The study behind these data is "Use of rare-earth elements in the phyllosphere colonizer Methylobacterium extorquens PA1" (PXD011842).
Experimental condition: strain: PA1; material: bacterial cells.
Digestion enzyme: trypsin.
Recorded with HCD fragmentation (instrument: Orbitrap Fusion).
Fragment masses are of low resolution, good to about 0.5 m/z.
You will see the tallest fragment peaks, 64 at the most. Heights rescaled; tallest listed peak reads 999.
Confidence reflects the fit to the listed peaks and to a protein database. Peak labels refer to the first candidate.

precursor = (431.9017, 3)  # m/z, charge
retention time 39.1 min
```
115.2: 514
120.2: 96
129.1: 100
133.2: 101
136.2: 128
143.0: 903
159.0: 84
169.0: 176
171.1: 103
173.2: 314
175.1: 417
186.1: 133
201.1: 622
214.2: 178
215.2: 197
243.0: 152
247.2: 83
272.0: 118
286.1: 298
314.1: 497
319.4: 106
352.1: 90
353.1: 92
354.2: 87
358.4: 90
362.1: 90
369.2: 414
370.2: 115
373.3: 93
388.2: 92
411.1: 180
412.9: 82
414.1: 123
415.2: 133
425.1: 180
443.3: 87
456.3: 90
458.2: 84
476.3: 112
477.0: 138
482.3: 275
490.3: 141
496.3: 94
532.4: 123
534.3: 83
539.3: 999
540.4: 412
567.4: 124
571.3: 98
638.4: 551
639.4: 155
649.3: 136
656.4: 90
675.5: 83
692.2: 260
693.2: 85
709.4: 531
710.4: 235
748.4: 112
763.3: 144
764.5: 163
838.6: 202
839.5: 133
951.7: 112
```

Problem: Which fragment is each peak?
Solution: 175.1 y1 | 369.2 y3 | 482.3 y4 | 539.3 y5 | 638.4 y6 | 709.4 y7 | 838.6 y8 | 476.3 y9++ | 143.0 b2 | 214.2 b3 | 456.3 b5 | 656.4 b7 | 115.2 a2 | 186.1 a3 | 370.2 y3 13C | 540.4 y5 13C | 639.4 y6 13C | 710.4 y7 13C | 839.5 y8 13C

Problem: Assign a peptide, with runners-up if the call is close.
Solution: AAAELEAVGLGHR
ID confidence: 0.99

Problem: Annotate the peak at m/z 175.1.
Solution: The identity of the m/z 175.1 peak is y1: the last residue (R), charge 1+.